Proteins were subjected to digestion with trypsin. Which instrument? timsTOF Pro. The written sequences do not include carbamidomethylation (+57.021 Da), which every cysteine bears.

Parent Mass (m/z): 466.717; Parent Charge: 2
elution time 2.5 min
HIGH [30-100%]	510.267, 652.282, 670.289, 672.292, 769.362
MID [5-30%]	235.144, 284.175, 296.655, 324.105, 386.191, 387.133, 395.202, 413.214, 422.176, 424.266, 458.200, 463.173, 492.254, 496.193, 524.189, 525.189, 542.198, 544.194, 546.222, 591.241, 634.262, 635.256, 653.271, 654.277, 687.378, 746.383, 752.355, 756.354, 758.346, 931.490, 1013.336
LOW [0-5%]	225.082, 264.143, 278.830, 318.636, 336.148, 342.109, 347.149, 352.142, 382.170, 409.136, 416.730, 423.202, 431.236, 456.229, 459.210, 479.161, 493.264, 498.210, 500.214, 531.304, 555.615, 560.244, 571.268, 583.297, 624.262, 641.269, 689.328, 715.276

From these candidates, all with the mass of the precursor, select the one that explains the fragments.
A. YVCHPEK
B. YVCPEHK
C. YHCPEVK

B.

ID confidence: 0.99
Matched peaks: a2 235.144, y2 284.175, int(CPE) 387.133, y3-H2O 395.202, y3 413.214, prec-NH3^2 458.200, y4-H2O 492.254, y4 510.267, int(CPEH) 524.189, y5-H2O 652.282, y5-NH3 653.271, y5 670.289, y6 769.362